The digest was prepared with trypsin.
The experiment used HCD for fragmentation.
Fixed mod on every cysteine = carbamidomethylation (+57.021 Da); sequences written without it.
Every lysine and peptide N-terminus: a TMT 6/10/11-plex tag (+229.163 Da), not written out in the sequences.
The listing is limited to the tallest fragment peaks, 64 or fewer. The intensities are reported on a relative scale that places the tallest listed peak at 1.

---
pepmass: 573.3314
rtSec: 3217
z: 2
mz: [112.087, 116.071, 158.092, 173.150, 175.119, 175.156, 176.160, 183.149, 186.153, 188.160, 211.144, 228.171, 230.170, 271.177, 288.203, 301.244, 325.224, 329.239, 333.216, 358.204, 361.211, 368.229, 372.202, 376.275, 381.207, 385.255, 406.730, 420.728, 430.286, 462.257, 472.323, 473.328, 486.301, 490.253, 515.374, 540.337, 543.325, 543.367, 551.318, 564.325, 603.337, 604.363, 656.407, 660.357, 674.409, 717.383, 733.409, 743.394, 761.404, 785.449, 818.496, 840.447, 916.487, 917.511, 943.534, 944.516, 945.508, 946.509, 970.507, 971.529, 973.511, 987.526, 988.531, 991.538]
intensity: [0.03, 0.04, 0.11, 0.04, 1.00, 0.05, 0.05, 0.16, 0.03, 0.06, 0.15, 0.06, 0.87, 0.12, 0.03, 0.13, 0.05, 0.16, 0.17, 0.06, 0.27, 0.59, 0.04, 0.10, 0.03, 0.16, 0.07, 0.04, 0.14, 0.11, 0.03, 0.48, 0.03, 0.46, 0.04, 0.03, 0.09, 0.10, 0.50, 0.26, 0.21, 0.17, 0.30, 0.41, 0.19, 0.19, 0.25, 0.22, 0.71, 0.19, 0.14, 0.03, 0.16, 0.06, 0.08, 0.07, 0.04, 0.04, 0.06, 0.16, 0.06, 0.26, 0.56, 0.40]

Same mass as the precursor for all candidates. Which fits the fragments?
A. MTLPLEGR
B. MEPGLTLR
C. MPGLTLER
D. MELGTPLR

D, i.e. MELGTPLR.

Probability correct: 0.99
Interpreted peaks:
immonium R-NH3	112.09
y1-NH3	158.09
y1	175.12
int(PL-CO)	183.15
int(PL)	211.14
cleaved tag	230.17
y2-NH3	271.18
y2	288.20
a1	333.22
b1	361.21
y3-NH3	368.23
y3	385.26
a2	462.26
y4	486.30
b2	490.25
y5	543.33
precursor-H2O^2	564.33
b3	603.34
y6	656.41
b4	660.36
a5	733.41
b5-H2O	743.39
b5	761.40
y7	785.45
b6-H2O	840.45